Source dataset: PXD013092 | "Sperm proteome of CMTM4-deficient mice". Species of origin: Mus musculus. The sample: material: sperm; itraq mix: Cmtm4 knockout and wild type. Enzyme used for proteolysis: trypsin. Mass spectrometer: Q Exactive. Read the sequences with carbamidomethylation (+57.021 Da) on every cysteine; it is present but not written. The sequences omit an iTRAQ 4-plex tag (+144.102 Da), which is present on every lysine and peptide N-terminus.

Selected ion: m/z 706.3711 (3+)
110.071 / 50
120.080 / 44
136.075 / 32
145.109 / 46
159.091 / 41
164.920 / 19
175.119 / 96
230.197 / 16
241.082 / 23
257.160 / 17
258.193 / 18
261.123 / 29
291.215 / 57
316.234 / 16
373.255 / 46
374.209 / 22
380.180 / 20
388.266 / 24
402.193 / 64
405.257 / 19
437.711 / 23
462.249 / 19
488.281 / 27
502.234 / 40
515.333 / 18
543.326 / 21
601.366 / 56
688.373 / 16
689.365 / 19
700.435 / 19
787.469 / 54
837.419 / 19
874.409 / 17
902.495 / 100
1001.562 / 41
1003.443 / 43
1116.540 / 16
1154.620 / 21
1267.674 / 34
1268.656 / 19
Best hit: GHYTE[Methyl]GAELVDSVLDVVR, probability 0.80 / something else, probability 0.20
Measured neutral mass: 2116.091 Da
Matched peaks: [(110.07, "imm. H"), (136.08, "imm. Y"), (145.11, "tag ion"), (175.12, "y1"), (257.16, "y2-17"), (373.26, "y3"), (402.19, "b6^2"), (437.71, "b7^2"), (488.28, "y4"), (502.23, "b8^2"), (601.37, "y5"), (700.44, "y6"), (787.47, "y7"), (874.41, "b7"), (902.50, "y8"), (1001.56, "y9"), (1116.54, "b9")]